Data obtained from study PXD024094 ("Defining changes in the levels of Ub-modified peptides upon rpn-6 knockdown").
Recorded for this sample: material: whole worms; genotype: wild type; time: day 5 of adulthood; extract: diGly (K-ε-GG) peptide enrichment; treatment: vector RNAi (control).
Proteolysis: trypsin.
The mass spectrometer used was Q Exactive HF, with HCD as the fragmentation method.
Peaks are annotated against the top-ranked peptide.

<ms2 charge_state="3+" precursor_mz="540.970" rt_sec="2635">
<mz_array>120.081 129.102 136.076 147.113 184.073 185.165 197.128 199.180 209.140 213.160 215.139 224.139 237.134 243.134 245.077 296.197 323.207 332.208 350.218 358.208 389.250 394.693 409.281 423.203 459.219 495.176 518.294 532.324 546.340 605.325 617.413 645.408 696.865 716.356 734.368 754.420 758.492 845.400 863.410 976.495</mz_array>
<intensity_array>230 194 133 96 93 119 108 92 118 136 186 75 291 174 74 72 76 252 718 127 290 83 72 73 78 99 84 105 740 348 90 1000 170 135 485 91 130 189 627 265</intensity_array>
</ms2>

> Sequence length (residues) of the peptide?
A total of 13 residues.

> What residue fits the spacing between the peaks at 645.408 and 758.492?
Peak-to-peak difference 113.084; matches leucine or isoleucine (L/I), residue mass 113.084.

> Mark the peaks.
y1+ +K = 147.113 | y2+ +K(gg) = 389.250 | y3+ +E = 518.294 | y4+ +S = 605.325 | y5+ +E = 734.368 | y6+ +E = 863.410 | y7+ +I = 976.495 | b2+ +HV = 237.134 | b3+ +I = 350.218 | b4++ +P = 224.139 | b5+ +V = 546.340 | b6+ +V = 645.408 | b6++ = 323.207 | b7+ +I = 758.492 | y1-H2O+ = 129.102 | y5-H2O+ = 716.356 | y6-H2O+ = 845.400 | y6-H2O++ = 423.203 | b3-H2O+ = 332.208 | a2+ = 209.140 | a6+ = 617.413 | VI-CO internal = 185.165 | PV internal = 197.128 | VI internal = 213.160 | IE-CO internal = 215.139 | IE internal = 243.134 | PVV internal = 296.197 | VIPV internal = 409.281 | SEK(gg) internal = 459.219

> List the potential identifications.
#1 HVIPVVIEESEK(gg)K (0.99)

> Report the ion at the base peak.
Peak at m/z 645.408, assigned b6+: the first 6 residues (HVIPVV), charge 1+.

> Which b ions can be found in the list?
b2, b3, b4, b5, b6 and b7.

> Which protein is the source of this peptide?
63 kDa sperm flagellar membrane protein (CELE_ZC247.1, G5EBP5), residues 362 to 374.

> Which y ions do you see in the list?
y1, y2, y3, y4, y5, y6 and y7.